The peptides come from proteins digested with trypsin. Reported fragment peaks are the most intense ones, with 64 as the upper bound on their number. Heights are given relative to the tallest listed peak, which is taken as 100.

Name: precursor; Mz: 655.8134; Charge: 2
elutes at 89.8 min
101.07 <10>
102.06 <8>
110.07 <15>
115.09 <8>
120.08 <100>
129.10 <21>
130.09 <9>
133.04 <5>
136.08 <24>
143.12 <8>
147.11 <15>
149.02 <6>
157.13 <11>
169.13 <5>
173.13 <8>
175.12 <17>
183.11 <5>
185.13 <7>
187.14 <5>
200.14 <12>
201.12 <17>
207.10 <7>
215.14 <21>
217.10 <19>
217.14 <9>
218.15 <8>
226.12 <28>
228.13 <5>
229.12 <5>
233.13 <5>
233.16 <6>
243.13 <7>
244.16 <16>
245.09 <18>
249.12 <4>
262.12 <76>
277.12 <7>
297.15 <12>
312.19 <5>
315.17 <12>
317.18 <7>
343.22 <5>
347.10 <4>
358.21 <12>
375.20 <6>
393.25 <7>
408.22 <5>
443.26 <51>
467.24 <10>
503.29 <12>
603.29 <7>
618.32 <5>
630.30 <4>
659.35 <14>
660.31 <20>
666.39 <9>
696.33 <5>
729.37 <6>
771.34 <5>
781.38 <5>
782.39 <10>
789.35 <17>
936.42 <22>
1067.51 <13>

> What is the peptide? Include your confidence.
FNIFEGC(cam)PQAK
Conf.: confident, 99%

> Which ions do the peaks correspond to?
120.08 → immonium F
262.12 → b2
443.26 → y4
226.12 → internal PQ
936.42 → y8
129.10 → y1-H2O
660.31 → y6
245.09 → b2-NH3
789.35 → y7
201.12 → y2-NH3
147.11 → y1
200.14 → y2-H2O
297.15 → internal PQA
101.07 → immonium Q
130.09 → y1-NH3
218.15 → y2
102.06 → immonium E
277.12 → internal FE
603.29 → y5
375.20 → b3
133.04 → immonium C(cam)
771.34 → y7-H2O
228.13 → internal NI
347.10 → internal EGC(cam)
249.12 → internal FE-CO

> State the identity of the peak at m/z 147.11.
The signal at m/z 147.11 is annotated y1: the last residue (K), charge 1+.